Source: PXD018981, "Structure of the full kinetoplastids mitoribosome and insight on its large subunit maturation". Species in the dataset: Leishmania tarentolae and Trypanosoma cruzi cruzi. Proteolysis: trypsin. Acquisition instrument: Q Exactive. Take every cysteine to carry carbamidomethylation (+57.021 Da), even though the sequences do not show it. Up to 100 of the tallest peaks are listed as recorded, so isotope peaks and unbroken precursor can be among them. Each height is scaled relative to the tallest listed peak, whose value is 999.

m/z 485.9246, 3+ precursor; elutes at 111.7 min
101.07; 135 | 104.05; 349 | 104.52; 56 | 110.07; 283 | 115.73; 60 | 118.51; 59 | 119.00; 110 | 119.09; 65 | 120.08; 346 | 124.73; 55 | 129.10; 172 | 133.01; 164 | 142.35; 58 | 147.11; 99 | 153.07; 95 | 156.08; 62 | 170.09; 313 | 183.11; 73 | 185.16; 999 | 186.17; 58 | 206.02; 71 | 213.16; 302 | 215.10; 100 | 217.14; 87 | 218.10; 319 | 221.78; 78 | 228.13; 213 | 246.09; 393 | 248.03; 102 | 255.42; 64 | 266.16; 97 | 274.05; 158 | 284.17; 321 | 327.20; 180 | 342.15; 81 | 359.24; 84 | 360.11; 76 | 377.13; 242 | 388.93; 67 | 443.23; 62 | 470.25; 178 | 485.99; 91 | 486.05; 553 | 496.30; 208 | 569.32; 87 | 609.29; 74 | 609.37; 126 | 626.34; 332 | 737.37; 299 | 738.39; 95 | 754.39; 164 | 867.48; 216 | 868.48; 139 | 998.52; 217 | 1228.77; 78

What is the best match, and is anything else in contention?
1. VLNMMIQGVWHK: very high

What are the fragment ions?
  147.11 y1
  284.17 y2
  470.25 y3
  569.32 y4
  626.34 y5
  754.39 y6
  867.48 y7
  998.52 y8
  213.16 b2
  327.20 b3
  129.10 y1-H2O
  266.16 y2-H2O
  737.37 y6-NH3
  185.16 a2
  218.10 internal NM-CO
  228.13 internal LN
  246.09 internal NM
  377.13 internal NMM
  101.07 Q immonium
  104.05 M immonium
  110.07 H immonium
  186.17 a2 iso1
  868.48 y7 iso1

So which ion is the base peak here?
Peak at m/z 185.16, assigned a2: the first 2 residues (VL), charge 1+, minus CO.

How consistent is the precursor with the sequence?
Calculated m/z 485.9248 implies an error of -0.5 ppm.

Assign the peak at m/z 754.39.
The ion y6 gives the peak at m/z 754.39; it corresponds to the last 6 residues (QGVWHK), charge 1+.